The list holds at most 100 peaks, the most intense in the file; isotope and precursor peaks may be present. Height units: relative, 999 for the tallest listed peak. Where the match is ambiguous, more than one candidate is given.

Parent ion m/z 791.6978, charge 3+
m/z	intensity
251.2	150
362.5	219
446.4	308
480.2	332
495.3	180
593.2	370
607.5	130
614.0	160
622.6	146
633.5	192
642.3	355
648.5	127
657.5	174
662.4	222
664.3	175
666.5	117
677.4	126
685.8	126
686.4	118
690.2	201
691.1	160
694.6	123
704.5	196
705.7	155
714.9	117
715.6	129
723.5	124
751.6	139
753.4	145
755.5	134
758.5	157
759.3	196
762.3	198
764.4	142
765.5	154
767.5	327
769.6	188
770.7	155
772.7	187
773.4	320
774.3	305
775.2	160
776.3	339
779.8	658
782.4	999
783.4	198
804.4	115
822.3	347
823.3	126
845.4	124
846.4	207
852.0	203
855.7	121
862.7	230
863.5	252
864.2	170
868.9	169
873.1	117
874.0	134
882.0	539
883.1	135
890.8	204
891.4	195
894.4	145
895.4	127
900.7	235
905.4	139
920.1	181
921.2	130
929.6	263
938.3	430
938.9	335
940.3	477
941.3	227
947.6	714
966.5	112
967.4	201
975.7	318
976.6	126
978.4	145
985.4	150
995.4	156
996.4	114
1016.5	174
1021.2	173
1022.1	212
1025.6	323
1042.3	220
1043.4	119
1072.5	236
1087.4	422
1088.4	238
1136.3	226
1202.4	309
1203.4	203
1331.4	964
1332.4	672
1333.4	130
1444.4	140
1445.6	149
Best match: VLTHC(+45.99)NTGSLATSGYGTALGVC(+45.99)R [0.99]
PTMs: methylthio (MMTS) blocking on C5 and methylthio (MMTS) blocking on C22 | Chemical formula: C97H161N29O32S4 | Backbone bonds with an ion: 11 of 22 | Protein match: Methylthioribose-1-phosphate isomerase (BEMITA_LOCUS13713, A0A9P0F9I7) | Measured neutral mass: 2372.072 Da | Order taken from the database: V1-T7, S9-S13, C22-R23
Interpreted peaks: 480.2 = y_4 | 593.2 = y_5 | 664.3 = y_6 | 765.5 = y_7 | 822.3 = y_8 | 985.4 = y_9 | 1042.3 = y_10 | 751.6 = y_15++ | 779.8 = y_16++ | 1331.4 = b_13 | 666.5 = b_13++ | 776.3 = b_15++ | 855.7 = b_17++ | 890.8 = b_18++ | 947.6 = b_19++ | 975.7 = b_20++ | 1025.6 = b_21++ | 767.5 = b_15-H2O++ | 882.0 = b_18-H2O++ | 823.3 = y_8 isotope | 1043.4 = y_10 isotope | 1332.4 = b_13 isotope

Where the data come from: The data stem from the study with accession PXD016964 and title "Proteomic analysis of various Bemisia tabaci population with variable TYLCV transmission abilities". organism=Bemisia tabaci. The protease used was trypsin. The measurements were made on LTQ Orbitrap Velos. Expect fragment mass errors of up to 0.5 m/z.